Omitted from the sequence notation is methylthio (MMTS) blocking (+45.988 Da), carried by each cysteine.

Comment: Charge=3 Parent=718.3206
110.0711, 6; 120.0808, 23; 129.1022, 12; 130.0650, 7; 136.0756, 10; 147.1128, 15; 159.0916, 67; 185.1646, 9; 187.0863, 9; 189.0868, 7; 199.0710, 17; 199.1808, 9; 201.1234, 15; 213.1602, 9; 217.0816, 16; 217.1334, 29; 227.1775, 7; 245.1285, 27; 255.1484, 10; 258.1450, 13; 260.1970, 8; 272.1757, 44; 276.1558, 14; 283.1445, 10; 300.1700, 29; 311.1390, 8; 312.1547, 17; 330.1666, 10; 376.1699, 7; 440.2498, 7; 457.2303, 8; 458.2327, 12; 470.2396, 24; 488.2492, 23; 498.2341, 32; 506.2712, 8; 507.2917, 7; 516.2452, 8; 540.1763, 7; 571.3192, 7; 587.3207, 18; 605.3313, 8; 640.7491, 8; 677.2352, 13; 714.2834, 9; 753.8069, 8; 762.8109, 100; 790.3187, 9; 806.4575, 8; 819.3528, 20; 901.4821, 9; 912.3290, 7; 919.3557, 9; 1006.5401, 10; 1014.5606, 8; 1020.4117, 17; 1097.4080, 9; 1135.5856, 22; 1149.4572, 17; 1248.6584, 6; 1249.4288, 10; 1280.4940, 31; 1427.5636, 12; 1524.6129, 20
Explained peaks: 147.1128 (y1 +K); 276.1558 (y2 +E); 540.1763 (y4 +CD); 677.2352 (y5 +H); 790.3187 (y6 +L); 919.3557 (y7 +E); 1020.4117 (y8 +T); 1149.4572 (y9 +E); 1280.4940 (y10 +M); 640.7491 (y10(2+)); 1427.5636 (y11 +F); 714.2834 (y11(2+)); 1524.6129 (y12 +P); 762.8109 (y12(2+)); 819.3528 (y13(2+) +L); 217.0816 (b2 +ES); 330.1666 (b3 +I); 516.2452 (b4 +W); 129.1022 (y1-H2O); 258.1450 (y2-H2O); 187.0863 (y3-H2O(2+)); 753.8069 (y12-H2O(2+)); 199.0710 (b2-H2O); 312.1547 (b3-H2O); 498.2341 (b4-H2O); 189.0868 (a2); 488.2492 (a4); 201.1234 (SI internal); 217.1334 (PF-CO internal); 245.1285 (PF internal); 272.1757 (IW-CO internal); 300.1700 (IW internal); 376.1699 (PFM internal); 110.0711 (H immonium); 120.0808 (F immonium); 159.0916 (W immonium)
Best candidate: ESIWLPFMETELHCDEK
Probability: 99%
Precursor mass error: +3.9 ppm | Intensity explained: 72% | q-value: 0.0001 | Species: Rattus norvegicus

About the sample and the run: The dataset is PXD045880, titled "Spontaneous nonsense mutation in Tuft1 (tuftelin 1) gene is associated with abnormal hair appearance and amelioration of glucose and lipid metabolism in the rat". Derived from Rattus norvegicus. Conditions of this sample: strain: BXH6 recombinant inbred; material: liver; genotype: Tuft1 nonsense mutant. Digestion protease: trypsin. Instrument = Orbitrap Exploris 480; fragmentation = HCD.